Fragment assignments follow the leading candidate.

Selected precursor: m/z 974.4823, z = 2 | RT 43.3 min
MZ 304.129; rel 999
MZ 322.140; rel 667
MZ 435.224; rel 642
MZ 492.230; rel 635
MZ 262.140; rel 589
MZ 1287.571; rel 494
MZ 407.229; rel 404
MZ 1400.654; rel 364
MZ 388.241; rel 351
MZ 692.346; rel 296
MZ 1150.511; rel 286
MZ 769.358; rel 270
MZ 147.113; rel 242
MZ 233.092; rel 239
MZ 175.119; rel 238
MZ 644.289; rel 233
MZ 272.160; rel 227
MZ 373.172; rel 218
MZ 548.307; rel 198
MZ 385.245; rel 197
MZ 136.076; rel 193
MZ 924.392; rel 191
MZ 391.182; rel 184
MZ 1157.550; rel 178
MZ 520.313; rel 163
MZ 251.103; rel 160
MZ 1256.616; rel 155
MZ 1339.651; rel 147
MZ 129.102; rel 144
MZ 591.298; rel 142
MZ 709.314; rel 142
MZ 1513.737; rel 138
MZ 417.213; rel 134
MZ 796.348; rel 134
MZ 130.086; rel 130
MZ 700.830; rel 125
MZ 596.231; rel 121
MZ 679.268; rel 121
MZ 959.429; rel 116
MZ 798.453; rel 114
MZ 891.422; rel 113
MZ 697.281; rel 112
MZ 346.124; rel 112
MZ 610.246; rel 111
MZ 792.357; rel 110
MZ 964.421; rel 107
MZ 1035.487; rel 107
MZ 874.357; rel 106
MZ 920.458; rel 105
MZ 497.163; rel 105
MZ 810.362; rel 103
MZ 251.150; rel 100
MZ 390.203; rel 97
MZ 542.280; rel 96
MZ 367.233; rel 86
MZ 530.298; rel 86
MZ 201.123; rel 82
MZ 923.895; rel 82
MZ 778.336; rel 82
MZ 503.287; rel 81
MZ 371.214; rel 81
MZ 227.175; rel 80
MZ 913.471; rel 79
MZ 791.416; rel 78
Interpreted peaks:
* 147.113 = y1 +K
* 262.140 = y2 +D
* 391.182 = y3 +E
* 492.230 = y4 +T
* 591.298 = y5 +V
* 692.346 = y6 +T
* 791.416 = y7 +V
* 920.458 = y8 +E
* 1035.487 = y9 +D
* 1150.511 = y10 +D
* 1287.571 = y11 +H
* 644.289 = y11++
* 1400.654 = y12 +L
* 700.830 = y12++
* 1513.737 = y13 +I
* 251.103 = b2 +YS
* 322.140 = b3 +A
* 435.224 = b4 +L
* 548.307 = b5 +I
* 798.453 = b7 +LH
* 913.471 = b8 +D
* 1157.550 = b10 +DE
* 1256.616 = b11 +V
* 129.102 = y1-H2O
* 130.086 = y1-NH3
* 373.172 = y3-H2O
* 233.092 = b2-H2O
* 304.129 = b3-H2O
* 417.213 = b4-H2O
* 530.298 = b5-H2O
* 1339.651 = b12-H2O
* 407.229 = a4
* 520.313 = a5
* 201.123 = int(VT)
* 227.175 = int(LI)
* 251.150 = int(LH)
* 272.160 = int(SAL)
* 346.124 = int(TED)
* 385.245 = int(SALI)
* 497.163 = int(HDDE)
* 136.076 = imm. Y
Likeliest peptide: YSALILHDDEVTVTEDK, probability 0.99
Modified residues: none
Elemental formula: C85H134N20O32
Precursor error: +1.4 ppm
Share of listed intensity explained: 77%
Bonds covered: 15 of 16
Protein: Large ribosomal subunit protein P1 (RPLP1, P05386)
Protein's organism: Homo sapiens
Neutral mass: 1946.950 Da
Order taken from the database: Y1-S2

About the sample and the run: Organism: Homo sapiens. Experimental condition: clinical group: histologically normal; time: adult; material: monocytes; extract: basic reversed-phase peptide fractionation; method: basic reversed-phase fractionation, LTQ Orbitrap Elite; fraction: 17. Precursors were fragmented using HCD.